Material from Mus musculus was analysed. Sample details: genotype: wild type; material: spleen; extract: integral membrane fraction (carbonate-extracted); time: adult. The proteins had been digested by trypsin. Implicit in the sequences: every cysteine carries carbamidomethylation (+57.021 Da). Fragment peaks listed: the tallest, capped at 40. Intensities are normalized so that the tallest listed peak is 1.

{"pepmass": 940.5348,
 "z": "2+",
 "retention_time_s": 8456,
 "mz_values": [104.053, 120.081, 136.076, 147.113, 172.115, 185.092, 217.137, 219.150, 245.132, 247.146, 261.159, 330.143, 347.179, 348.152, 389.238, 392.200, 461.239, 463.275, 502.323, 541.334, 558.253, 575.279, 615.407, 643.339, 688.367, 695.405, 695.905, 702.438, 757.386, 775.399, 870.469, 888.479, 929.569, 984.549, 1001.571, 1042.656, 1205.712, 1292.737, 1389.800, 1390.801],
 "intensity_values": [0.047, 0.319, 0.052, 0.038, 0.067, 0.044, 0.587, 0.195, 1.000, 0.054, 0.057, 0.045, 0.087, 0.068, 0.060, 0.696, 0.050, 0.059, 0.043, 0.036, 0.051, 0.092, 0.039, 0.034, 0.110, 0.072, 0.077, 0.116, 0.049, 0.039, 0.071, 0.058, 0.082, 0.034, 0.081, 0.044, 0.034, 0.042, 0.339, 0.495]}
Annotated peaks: b2 (245.132), b3 (392.200), a2 (217.137), y12 isotope (1390.801), y12 (1389.800), immonium F (120.081), int. FV-CO (219.150), y6 (702.438), int. PSYINI (688.367), int. PSYIN (575.279), y8 (929.569), y12++ isotope (695.905), y12++ (695.405), int. PSY (348.152), y3 (389.238), int. IF (261.159), int. FV (247.146), immonium Y (136.076), int. PSYI (461.239), immonium M (104.053), int. PSY-H2O (330.143), int. PS (185.092), y9 (1042.656), y4 (502.323), y11 (1292.737), y5 (615.407), y1 (147.113), y10 (1205.712)
Candidates, best first:
  MIFVPSYINISLILEK (0.99)
Modified residues: none; Elemental formula: C90H146N18O23S; Monoisotopic mass: 1879.0529 Da; Backbone bonds with an ion: 12 of 15; Source protein: 17-beta-hydroxysteroid dehydrogenase 13 (Hsd17b13, Q8VCR2); Protein positions: 256-271; Taxon: Mus musculus